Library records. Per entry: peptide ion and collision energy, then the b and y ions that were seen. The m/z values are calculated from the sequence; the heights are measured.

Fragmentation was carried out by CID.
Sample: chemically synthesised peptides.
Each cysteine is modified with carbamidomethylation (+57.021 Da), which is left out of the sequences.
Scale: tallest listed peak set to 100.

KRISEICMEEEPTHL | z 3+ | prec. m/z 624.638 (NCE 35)
(234.134,3) (y4++);(243.163,2) (b4++);(269.161,15) (y2)
(285.203,4) (b2);(298.656,4) (y5++);(307.685,2) (b5++)
(363.177,2) (y6++);(364.227,12) (b6++);(370.208,10) (y3)
(398.287,4) (b3);(444.242,34) (b7++);(467.261,73) (y4)
(485.319,6) (b4);(493.218,18) (y8++);(509.762,47) (b8++)
(573.234,27) (y9++);(574.284,100) (b9++);(596.304,42) (y5)
(614.362,18) (b5);(629.776,6) (y10++);(638.805,35) (b10++)
(694.297,11) (y11++);(703.326,95) (b11++);(725.346,64) (y6)
(727.446,49) (b6);(737.813,3) (y12++);(794.355,7) (y13++)
(802.376,38) (b13++);(854.389,72) (y7);(870.906,15) (b14++)
(872.406,15) (y14++);(887.477,6) (b7);(985.430,52) (y8)
(1018.517,11) (b8);(1145.460,10) (y9);(1147.560,5) (b9)
(1258.544,1) (y10);(1276.602,1) (b10);(1387.587,1) (y11)
(1405.645,1) (b11)

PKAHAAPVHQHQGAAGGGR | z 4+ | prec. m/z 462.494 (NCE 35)
(169.101,1) (b5+++);(175.119,7) (y1);(209.114,13) (y5++)
(217.629,3) (b4++);(225.131,2) (b7+++);(226.155,17) (b2)
(232.140,5) (y2);(253.148,6) (b5++);(258.154,2) (b8+++)
(270.804,1) (y9+++);(288.666,41) (b6++);(289.162,14) (y3)
(297.192,3) (b3);(303.840,1) (b9+++);(337.172,13) (y8++)
(337.193,13) (b7++);(346.183,41) (y4);(359.176,5) (y11+++)
(386.727,20) (b8++);(405.702,5) (y9++);(417.220,52) (y5)
(424.550,58) (y13+++);(434.251,13) (b4);(434.899,46) (b12+++)
(448.229,49) (y14+++);(453.906,100) (b13+++);(455.256,79) (b9++)
(471.908,25) (y15+++);(477.585,34) (b14+++);(488.258,20) (y6)
(501.264,38) (b15+++);(505.288,20) (b5);(517.594,18) (y16+++)
(519.286,10) (b10++);(520.271,16) (b16+++);(538.261,35) (y11++)
(539.278,17) (b17+++);(541.273,62) (y17+++);(545.279,35) (y7)
(558.285,36) (b18+++);(576.325,24) (b6);(587.795,48) (y12++)
(587.815,48) (b11++);(636.321,45) (y13++);(651.844,4) (b12++)
(673.338,13) (y8);(673.378,13) (b7);(680.355,10) (b13++)
(707.358,6) (y15++);(715.874,16) (b14++);(751.392,2) (b15++)
(772.446,6) (b8);(808.414,2) (b17++);(810.397,1) (y9)
(811.406,2) (y17++);(909.505,1) (b9);(938.455,1) (y10)

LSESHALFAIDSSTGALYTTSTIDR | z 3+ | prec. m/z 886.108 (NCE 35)
(290.146,7) (y2);(296.158,4) (y5++);(369.693,1) (b7++)
(397.206,4) (y7++);(403.230,12) (y3);(417.198,2) (b4)
(443.227,2) (b8++);(478.738,7) (y8++);(478.745,7) (b9++)
(504.278,44) (y4);(535.280,8) (y9++);(535.287,8) (b10++)
(554.257,2) (b5);(591.310,46) (y5);(592.801,17) (b11++)
(599.309,9) (y11++);(625.294,9) (b6);(636.317,8) (b12++)
(649.833,7) (y12++);(692.357,38) (y6);(693.349,24) (y13++)
(730.357,9) (b14++);(736.865,11) (y14++);(738.378,14) (b7)
(758.868,13) (b15++);(793.405,85) (y7);(794.378,87) (y15++)
(794.386,87) (b16++);(850.921,84) (y16++);(850.928,84) (b17++)
(886.439,1) (y17++);(956.468,100) (y8);(956.484,100) (b9)
(959.973,12) (y18++);(1016.515,9) (y19++);(1069.552,56) (y9)
(1069.568,56) (b10);(1077.023,33) (b21++);(1120.563,1) (y21++)
(1127.547,60) (b22++);(1140.589,58) (y10);(1164.079,13) (y22++)
(1184.595,41) (b11);(1197.611,23) (y11);(1228.601,3) (y23++)
(1271.627,8) (b12);(1272.117,8) (y24++);(1298.659,6) (y12)
(1358.659,3) (b13);(1459.706,2) (b14);(1472.723,4) (y14)
(1516.728,1) (b15);(1587.750,1) (y15);(1587.765,1) (b16)
(1863.912,1) (b18)

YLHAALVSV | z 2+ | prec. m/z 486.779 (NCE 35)
(205.118,53) (y2);(243.129,1) (b4++);(277.155,1) (b2)
(304.187,6) (y3);(335.190,1) (b6++);(348.706,1) (y7++)
(384.724,6) (b7++);(405.248,3) (y8++);(414.214,22) (b3)
(417.271,3) (y4);(428.240,30) (b8++);(485.251,1) (b4)
(488.308,1) (y5);(556.288,5) (b5);(559.345,10) (y6)
(669.372,16) (b6);(696.404,2) (y7);(768.440,100) (b7)
(809.488,1) (y8);(855.472,25) (b8)

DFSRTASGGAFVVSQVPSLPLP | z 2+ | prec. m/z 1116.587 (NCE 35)
(326.207,6) (y3);(350.135,1) (b3);(439.292,3) (y4)
(506.236,1) (b4);(526.324,1) (y5);(549.254,1) (b11++)
(607.283,4) (b5);(623.376,54) (y6);(648.323,1) (b13++)
(678.321,6) (b6);(691.839,1) (b14++);(722.445,14) (y7)
(755.868,2) (b15++);(765.353,7) (b7);(805.402,7) (b16++)
(822.374,12) (b8);(850.503,3) (y8);(853.928,1) (b17++)
(879.396,2) (b9);(897.444,2) (b18++);(937.535,20) (y9)
(942.023,1) (y19++);(950.433,12) (b10);(953.987,30) (b19++)
(985.539,3) (y20++);(1002.513,12) (b20++);(1036.604,19) (y10)
(1059.055,100) (b21++);(1059.073,100) (y21++);(1097.501,13) (b11)
(1135.672,2) (y11);(1196.569,25) (b12);(1282.741,5) (y12)
(1295.638,42) (b13);(1353.778,2) (y13);(1382.670,5) (b14)
(1410.799,2) (y14);(1467.821,4) (y15);(1510.729,14) (b15)
(1554.853,4) (y16);(1609.797,92) (b16);(1625.890,1) (y17)
(1706.850,1) (b17);(1726.937,1) (y18);(1793.882,3) (b18)
(1883.039,1) (y19);(1906.966,28) (b19)

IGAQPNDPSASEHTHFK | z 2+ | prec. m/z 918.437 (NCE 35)
(294.181,1) (y2);(370.208,11) (b4);(431.240,3) (y3)
(467.261,1) (b5);(522.249,1) (y9++);(532.288,3) (y4)
(570.775,5) (y10++);(581.304,2) (b6);(628.289,1) (y11++)
(652.797,1) (b13++);(669.347,6) (y5);(685.310,1) (y12++)
(696.331,45) (b7);(703.321,1) (b14++);(733.837,18) (y13++)
(771.850,6) (b15++);(793.384,1) (b8);(797.866,1) (y14++)
(798.389,4) (y6);(833.384,5) (y15++);(845.384,12) (b16++)
(861.895,5) (y16++);(880.416,1) (b9);(885.421,6) (y7)
(951.453,2) (b10);(956.458,3) (y8);(1038.485,1) (b11)
(1043.490,2) (y9);(1140.543,100) (y10);(1167.528,3) (b12)
(1255.570,4) (y11);(1304.587,3) (b13);(1369.613,2) (y12)
(1405.634,3) (b14);(1466.666,32) (y13);(1542.693,2) (b15)
(1594.724,1) (y14);(1689.762,1) (b16)

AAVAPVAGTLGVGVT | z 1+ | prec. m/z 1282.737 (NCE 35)
(375.224,1) (y4);(410.240,1) (b5);(432.245,1) (y5)
(509.308,2) (b6);(545.329,1) (y6);(580.345,3) (b7)
(637.367,8) (b8);(646.377,1) (y7);(703.398,3) (y8)
(738.414,8) (b9);(774.436,8) (y9);(851.499,26) (b10)
(873.504,1) (y10);(908.520,23) (b11);(970.557,36) (y11)
(1007.588,72) (b12);(1041.594,17) (y12);(1064.610,29) (b13)
(1140.662,1) (y13);(1163.678,100) (b14);(1211.699,1) (y14)

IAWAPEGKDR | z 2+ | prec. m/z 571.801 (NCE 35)
(175.119,5) (y1);(185.128,3) (b2);(290.146,2) (y2)
(302.656,1) (y5++);(351.182,16) (y6++);(371.208,20) (b3)
(386.701,6) (y7++);(418.241,1) (y3);(427.232,1) (b8++)
(442.245,22) (b4);(475.262,6) (y4);(479.741,73) (y8++)
(515.259,27) (y9++);(539.298,32) (b5);(604.305,3) (y5)
(668.340,1) (b6);(701.358,100) (y6);(725.362,1) (b7)
(772.395,40) (y7);(853.457,1) (b8);(958.474,13) (y8)
(968.484,11) (b9);(1029.511,2) (y9)

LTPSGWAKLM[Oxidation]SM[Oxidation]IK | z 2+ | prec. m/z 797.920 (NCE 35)
(260.197,2) (y2);(312.192,2) (b3);(399.224,2) (b4)
(407.232,2) (y3);(421.232,1) (b8++);(456.245,7) (b5)
(477.262,1) (y8++);(494.264,5) (y4);(551.292,3) (b10++)
(570.301,4) (y9++);(598.812,4) (y10++);(642.325,22) (b6)
(642.328,22) (y11++);(668.325,4) (b12++);(690.854,100) (y12++)
(713.362,7) (b7);(724.867,10) (b13++);(741.378,19) (y13++)
(754.384,27) (y6);(841.457,4) (b8);(882.479,7) (y7)
(953.516,10) (y8);(954.541,7) (b9);(1101.576,2) (b10)
(1139.595,4) (y9);(1188.608,1) (b11);(1196.617,6) (y10)
(1283.649,11) (y11);(1335.644,3) (b12);(1380.701,6) (y12)
(1448.728,3) (b13)

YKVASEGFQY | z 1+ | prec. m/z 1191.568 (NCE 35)
(391.234,2) (b3);(457.208,2) (y3);(462.271,5) (b4)
(514.230,5) (y4);(549.303,12) (b5);(643.272,5) (y5)
(678.346,27) (b6);(730.304,11) (y6);(735.367,11) (b7)
(801.341,9) (y7);(882.436,65) (b8);(900.410,9) (y8)
(1010.494,100) (b9);(1028.505,11) (y9)

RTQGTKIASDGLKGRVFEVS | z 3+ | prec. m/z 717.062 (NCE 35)
(205.118,1) (y2);(258.156,1) (b2);(334.161,1) (y3)
(368.703,1) (y6++);(386.215,2) (b3);(393.235,5) (b7++)
(397.214,2) (y7++);(428.754,5) (b8++);(443.236,2) (b4)
(461.261,3) (y8++);(472.270,3) (b9++);(517.803,1) (y9++)
(529.783,19) (b10++);(544.284,9) (b5);(546.314,26) (y10++)
(558.294,5) (b11++);(580.298,4) (y5);(614.836,16) (b12++)
(647.344,8) (y12++);(672.379,31) (b6);(678.883,16) (b13++)
(682.862,100) (y13++);(707.394,16) (b14++);(736.399,2) (y6)
(739.404,1) (y14++);(785.445,9) (b15++);(785.463,9) (b7)
(793.420,23) (y7);(803.452,3) (y15++);(834.979,8) (b16++)
(853.975,1) (y16++);(856.500,5) (b8);(882.486,5) (y17++)
(908.513,11) (b17++);(921.515,13) (y8);(943.532,4) (b9)
(946.515,3) (y18++);(973.034,25) (b18++);(997.039,4) (y19++)
(1022.569,4) (b19++);(1034.599,3) (y9);(1058.559,19) (b10)
(1091.621,10) (y10);(1115.580,2) (b11);(1206.648,2) (y11)
(1228.664,2) (b12);(1293.680,2) (y12);(1364.717,1) (y13)
(1477.801,1) (y14)

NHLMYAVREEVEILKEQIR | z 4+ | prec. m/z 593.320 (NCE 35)
(175.119,2) (y1);(183.100,1) (b3++);(225.138,1) (y5+++)
(252.109,17) (b2);(288.203,2) (y2);(300.527,1) (y7+++)
(329.173,1) (b8+++);(330.152,2) (b5++);(337.203,9) (y5++)
(343.541,1) (y8+++);(365.193,9) (b3);(372.187,1) (b9+++)
(376.564,1) (y9+++);(393.745,7) (y6++);(415.201,1) (b10+++)
(415.205,1) (b7++);(416.262,6) (y3);(450.287,20) (y7++)
(491.238,1) (b12+++);(493.255,2) (b8++);(496.234,5) (b4)
(514.626,4) (y12+++);(514.809,4) (y8++);(545.304,34) (y4)
(547.649,7) (y13+++);(564.343,24) (y9++);(566.628,2) (b14+++)
(571.328,13) (y14+++);(609.326,1) (b15+++);(622.298,5) (b10++)
(625.683,17) (y15+++);(628.864,2) (y10++);(659.297,2) (b5)
(669.363,100) (y16+++);(671.832,8) (b11++);(673.399,31) (y5)
(693.385,4) (y11++);(730.334,3) (b6);(732.721,7) (b18+++)
(736.354,47) (b12++);(752.744,7) (y18+++);(771.436,4) (y12++)
(786.483,11) (y6);(792.896,11) (b13++);(820.970,3) (y13++)
(829.403,3) (b7);(849.438,3) (b14++);(856.489,2) (y14++)
(899.567,2) (y7);(913.485,1) (b15++);(938.020,2) (y15++)
(985.504,1) (b8);(1003.541,1) (y16++);(1028.610,1) (y8)
(1042.036,1) (b17++);(1098.578,1) (b18++);(1114.546,1) (b9)
(1127.678,1) (y9);(1243.589,1) (b10);(1342.657,1) (b11)
(1385.763,1) (y11);(1471.700,1) (b12);(1584.784,1) (b13)

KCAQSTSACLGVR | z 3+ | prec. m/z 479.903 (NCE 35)
(145.070,1) (b2++);(166.108,1) (y3++);(175.119,11) (y1)
(222.650,3) (y4++);(244.618,1) (b4++);(274.187,27) (y2)
(288.134,2) (b5++);(289.133,1) (b2);(302.665,24) (y5++)
(331.209,100) (y3);(338.184,37) (y6++);(338.658,37) (b6++)
(360.170,6) (b3);(381.700,50) (y7++);(382.174,50) (b7++)
(417.692,27) (b8++);(432.224,9) (y8++);(444.293,55) (y4)
(488.229,18) (b4);(497.708,41) (b9++);(554.250,69) (b10++)
(575.261,12) (b5);(575.288,12) (y11++);(582.760,59) (b11++)
(604.324,84) (y5);(632.295,37) (b12++);(655.303,3) (y12++)
(675.361,39) (y6);(676.308,31) (b6);(762.393,49) (y7)
(763.340,29) (b7);(834.377,10) (b8);(863.440,1) (y8)
(950.472,1) (y9);(994.408,3) (b9);(1078.531,1) (y10)
(1107.492,1) (b10);(1164.514,1) (b11)

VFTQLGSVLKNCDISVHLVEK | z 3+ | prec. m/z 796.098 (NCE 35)
(247.144,3) (b2);(276.155,2) (y2);(313.187,1) (y5++)
(348.192,3) (b3);(375.224,3) (y3);(462.779,7) (y8++)
(476.250,2) (b4);(488.308,6) (y4);(520.293,3) (y9++)
(537.321,1) (b10++);(589.334,8) (b5);(594.343,5) (b11++)
(600.308,4) (y10++);(625.367,13) (y5);(646.356,3) (b6)
(657.330,9) (y11++);(721.377,21) (y12++);(724.435,6) (y6)
(731.872,7) (b13++);(733.388,5) (b7);(777.919,17) (y13++)
(788.414,7) (b14++);(811.467,21) (y7);(827.453,9) (y14++)
(831.930,3) (b15++);(832.456,4) (b8);(870.969,21) (y15++)
(881.464,1) (b16++);(899.480,100) (y16++);(924.551,11) (y8)
(945.540,4) (b9);(1006.535,7) (b18++);(1020.051,10) (y18++)
(1039.578,7) (y9);(1056.070,17) (b19++);(1073.635,4) (b10)
(1120.591,9) (b20++);(1144.109,3) (y20++);(1187.678,2) (b11)
(1199.609,4) (y10);(1313.652,4) (y11);(1347.709,1) (b12)
(1462.736,4) (b13);(1554.831,1) (y13);(1575.820,1) (b14)
(1662.852,1) (b15);(1740.931,1) (y15);(1761.920,1) (b16)